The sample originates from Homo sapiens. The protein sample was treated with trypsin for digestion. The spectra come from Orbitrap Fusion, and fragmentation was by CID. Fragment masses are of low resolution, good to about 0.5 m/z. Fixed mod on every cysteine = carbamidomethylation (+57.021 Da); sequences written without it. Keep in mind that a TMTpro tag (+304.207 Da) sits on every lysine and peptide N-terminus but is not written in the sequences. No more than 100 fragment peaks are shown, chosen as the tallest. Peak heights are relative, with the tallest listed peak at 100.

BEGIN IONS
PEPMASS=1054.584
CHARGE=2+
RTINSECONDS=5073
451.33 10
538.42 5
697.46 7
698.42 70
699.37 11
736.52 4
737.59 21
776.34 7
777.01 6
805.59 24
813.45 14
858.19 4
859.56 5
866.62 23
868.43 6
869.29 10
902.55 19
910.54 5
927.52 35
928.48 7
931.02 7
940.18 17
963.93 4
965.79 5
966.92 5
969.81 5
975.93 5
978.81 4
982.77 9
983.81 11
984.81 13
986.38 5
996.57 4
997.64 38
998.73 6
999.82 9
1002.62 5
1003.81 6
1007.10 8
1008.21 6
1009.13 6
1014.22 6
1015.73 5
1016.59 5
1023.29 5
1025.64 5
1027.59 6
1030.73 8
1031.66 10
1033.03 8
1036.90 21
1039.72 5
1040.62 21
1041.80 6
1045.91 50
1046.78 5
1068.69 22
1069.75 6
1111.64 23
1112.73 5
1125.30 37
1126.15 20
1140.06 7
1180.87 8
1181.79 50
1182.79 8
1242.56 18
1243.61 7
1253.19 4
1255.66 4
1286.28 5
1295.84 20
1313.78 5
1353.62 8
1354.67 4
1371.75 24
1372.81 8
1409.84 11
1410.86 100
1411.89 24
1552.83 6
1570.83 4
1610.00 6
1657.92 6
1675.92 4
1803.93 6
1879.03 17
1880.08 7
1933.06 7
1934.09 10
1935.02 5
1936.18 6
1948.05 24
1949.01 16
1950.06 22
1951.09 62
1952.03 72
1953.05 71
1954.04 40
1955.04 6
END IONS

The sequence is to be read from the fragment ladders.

The precursor ion (m/z 1054.584, charge 2+) has a neutral mass of 2107.153 Da.

The y series is read from the C-terminus and starts from water plus a proton (19.018):
y1 451.33: +432.31 = K(+304.21)
y2 538.42: +87.09 = S
y3 698.42: +160.00 = C(+57.02)
y4 813.45: +115.03 = D
y5 927.52: +114.07 = N
y6 1040.62: +113.10 = L/I
y7 1111.64: +71.02 = A
y8 1242.56: +130.92 = M
y9 1371.75: +129.19 = E
Spacing between the final y ion and MH+: 736.41 = K(+304.21) with the terminal +304.21

b ladder, read from the N-terminal end, beginning with a proton (1.007):
b1 737.59: +736.58 = K(+304.21) with the terminal +304.21
b2 866.62: +129.03 = E
b3 997.64: +131.02 = M
b4 1068.69: +71.05 = A
b5 1181.79: +113.10 = L/I
b6 1295.84: +114.05 = N
b7 1410.86: +115.02 = D
b8 1570.83: +159.97 = C(+57.02)
b9 1657.92: +87.09 = S
Remaining mass between the last b ion and MH+ - H2O: 432.23 = K(+304.21)

Result: KEMAINDCSK, 2107.159 Da (calculated). Telling L from I takes more than these masses.

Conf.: secure, 99%
Fragment ions: 451.33: y1, 538.42: y2, 698.42: y3, 813.45: y4, 927.52: y5, 1040.62: y6, 1111.64: y7, 1242.56: y8, 1371.75: y9, 737.59: b1, 866.62: b2, 997.64: b3, 1068.69: b4, 1181.79: b5, 1295.84: b6, 1410.86: b7, 1570.83: b8, 1657.92: b9, 910.54: y5-NH3, 1353.62: y9-H2O, 1552.83: b8-H2O, 969.81: a3, 1045.91: precursor-H2O++, 699.37: y3 13C, 928.48: y5 13C, 998.73: b3 13C, 1041.80: y6 13C, 1069.75: b4 13C, 1112.73: y7 13C, 1182.79: b5 13C, 1243.61: y8 13C, 1372.81: y9 13C, 1411.89: b7 13C